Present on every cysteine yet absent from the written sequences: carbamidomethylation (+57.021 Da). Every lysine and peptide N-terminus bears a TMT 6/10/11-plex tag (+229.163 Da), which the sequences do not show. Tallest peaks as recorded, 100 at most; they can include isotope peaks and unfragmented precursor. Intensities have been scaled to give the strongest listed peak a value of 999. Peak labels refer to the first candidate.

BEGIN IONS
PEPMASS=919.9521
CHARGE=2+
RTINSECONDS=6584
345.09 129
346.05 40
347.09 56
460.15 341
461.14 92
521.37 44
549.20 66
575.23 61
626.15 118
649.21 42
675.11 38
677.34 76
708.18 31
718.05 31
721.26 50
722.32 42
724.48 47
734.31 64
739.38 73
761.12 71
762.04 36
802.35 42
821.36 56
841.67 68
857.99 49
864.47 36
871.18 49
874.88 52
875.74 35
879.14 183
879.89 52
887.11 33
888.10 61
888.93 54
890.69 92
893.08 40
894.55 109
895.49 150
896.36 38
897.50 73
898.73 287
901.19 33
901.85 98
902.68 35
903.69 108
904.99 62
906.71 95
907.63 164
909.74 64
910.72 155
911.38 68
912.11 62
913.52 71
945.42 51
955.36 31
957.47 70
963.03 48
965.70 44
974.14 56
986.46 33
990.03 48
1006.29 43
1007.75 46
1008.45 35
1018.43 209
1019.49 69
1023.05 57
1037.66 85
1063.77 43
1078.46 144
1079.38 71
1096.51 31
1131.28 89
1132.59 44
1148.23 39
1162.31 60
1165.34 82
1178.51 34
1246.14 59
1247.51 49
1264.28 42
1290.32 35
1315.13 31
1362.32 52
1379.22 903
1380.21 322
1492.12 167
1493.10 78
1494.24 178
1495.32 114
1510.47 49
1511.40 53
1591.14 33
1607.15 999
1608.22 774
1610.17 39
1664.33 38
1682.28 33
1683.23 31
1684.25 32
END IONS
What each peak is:
y3 +N(+0.98)GR	347.09
y4 +L	460.15
y5 +D	575.23
y9	945.42
b1 +D	345.09
b3 +GF	549.20
b4 +Q	677.34
b5 +G	734.31
b6 +C	894.55
b8 +LA	1078.46
b9 +S	1165.34
b11 +VD	1379.22
b10-NH3	1247.51
a4	649.21
p-H2O++	910.72
y4 isotope	461.14
b8 isotope	1079.38
b11 isotope	1380.21
Proposed sequence: DGFQGCLASVDLN(+0.98)GR (confidence 95%)
Modifications: deamidation on N13 | Molecular formula: C74[13C]4H124N21[15N]O27S | Theoretical neutral mass: 1837.8832 Da | Error: +3.5 ppm | Explained intensity: 29% | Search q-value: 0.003 | Neutral mass: 1837.890 Da | Residues whose order the peaks leave open: G2-F3, L7-A8, N13-R15

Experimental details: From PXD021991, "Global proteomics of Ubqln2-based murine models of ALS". Organisms in this study: Homo sapiens and Mus musculus. Experimental condition: material: hippocampus; tmt channels: Ubqln2 knockout and wild type littermates mixed; method: TMT10-plex SPS-MS3, Orbitrap Fusion; fraction: 12. Proteins were subjected to digestion with trypsin. The experiment used CID for fragmentation. Fragment tolerance: 0.5 m/z.